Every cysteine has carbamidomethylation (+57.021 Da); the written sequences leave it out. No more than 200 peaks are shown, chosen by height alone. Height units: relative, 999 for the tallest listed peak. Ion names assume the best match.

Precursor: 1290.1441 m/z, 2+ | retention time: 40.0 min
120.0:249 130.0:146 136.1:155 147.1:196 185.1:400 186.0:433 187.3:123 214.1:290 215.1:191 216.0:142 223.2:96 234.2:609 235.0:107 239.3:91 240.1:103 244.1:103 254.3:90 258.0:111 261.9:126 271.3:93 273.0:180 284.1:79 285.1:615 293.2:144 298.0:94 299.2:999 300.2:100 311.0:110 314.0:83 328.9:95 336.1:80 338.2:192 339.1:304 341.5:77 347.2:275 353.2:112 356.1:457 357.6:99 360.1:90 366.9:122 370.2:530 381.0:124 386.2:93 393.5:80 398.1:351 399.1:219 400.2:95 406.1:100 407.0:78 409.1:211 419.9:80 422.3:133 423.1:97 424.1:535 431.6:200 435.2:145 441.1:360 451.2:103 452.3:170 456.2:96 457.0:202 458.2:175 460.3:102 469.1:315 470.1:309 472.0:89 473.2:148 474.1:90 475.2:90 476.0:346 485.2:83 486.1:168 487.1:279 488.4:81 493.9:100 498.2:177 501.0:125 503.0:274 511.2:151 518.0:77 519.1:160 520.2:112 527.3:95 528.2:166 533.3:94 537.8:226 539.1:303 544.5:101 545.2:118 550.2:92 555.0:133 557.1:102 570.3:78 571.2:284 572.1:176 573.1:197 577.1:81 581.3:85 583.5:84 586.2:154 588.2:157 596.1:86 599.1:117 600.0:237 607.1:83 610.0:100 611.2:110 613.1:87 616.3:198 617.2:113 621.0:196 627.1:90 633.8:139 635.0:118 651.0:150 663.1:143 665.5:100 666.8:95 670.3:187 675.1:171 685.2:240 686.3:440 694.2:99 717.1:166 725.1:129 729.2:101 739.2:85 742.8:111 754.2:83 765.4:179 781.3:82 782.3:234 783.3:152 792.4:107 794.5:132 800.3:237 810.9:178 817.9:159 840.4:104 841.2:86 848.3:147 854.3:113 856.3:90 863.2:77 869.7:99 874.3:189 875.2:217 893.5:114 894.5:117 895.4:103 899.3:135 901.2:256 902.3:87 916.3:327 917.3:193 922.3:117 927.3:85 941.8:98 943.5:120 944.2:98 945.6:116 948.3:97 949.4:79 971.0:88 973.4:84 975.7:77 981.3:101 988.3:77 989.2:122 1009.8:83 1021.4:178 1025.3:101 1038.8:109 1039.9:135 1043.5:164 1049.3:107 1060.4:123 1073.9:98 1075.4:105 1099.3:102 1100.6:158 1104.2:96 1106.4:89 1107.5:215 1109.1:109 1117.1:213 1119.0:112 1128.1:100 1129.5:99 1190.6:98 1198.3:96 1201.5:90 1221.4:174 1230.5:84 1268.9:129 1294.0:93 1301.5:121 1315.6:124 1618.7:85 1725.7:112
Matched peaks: y1+ +Q 147.1, y2+ +S 234.2, y3+ +L 347.2, y4+ +E 476.0, y9+ 1107.5, b2+ +LA 185.1, b3+ +N 299.2, b4+ +V 398.1, b5+ +A 469.1, b6+ +F 616.3, b9+ +SNV 916.3, b5-H2O+ 451.2, b7-H2O+ 685.2, b7-NH3+ 686.3, b8-NH3+ 800.3, b9-NH3+ 899.3, a4+ 370.2, a5+ 441.1, a6+ 588.2, imm. F 120.0, imm. Y 136.1, b9+ M+1 917.3
ID: LANVAFSNVEASGVLSHIMYELSQ
Reliability: 0.99
Modified residues: none; Molecular formula: C114H179N29O37S; Calculated monoisotopic mass: 2578.2737 Da; Backbone bonds with an ion: 11 of 23; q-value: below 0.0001; Neutral mass: 2578.274 Da; Residues whose order the peaks leave open: L1-A2, S7-V9, E10-L15, S16-Y20

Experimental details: Species listed for the study: Drosophila melanogaster and Homo sapiens. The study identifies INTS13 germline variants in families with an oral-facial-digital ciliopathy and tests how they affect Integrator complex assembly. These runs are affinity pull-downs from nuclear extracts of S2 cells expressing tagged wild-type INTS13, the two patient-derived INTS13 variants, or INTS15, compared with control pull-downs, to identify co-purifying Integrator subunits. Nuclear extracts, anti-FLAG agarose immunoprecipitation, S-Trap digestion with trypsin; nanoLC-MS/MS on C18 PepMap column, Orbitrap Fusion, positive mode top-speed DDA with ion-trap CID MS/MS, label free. Sample conditions: strain: S2. Proteins were proteolysed with trypsin. Measured on Orbitrap Fusion. Fragment tolerance: 0.5 m/z.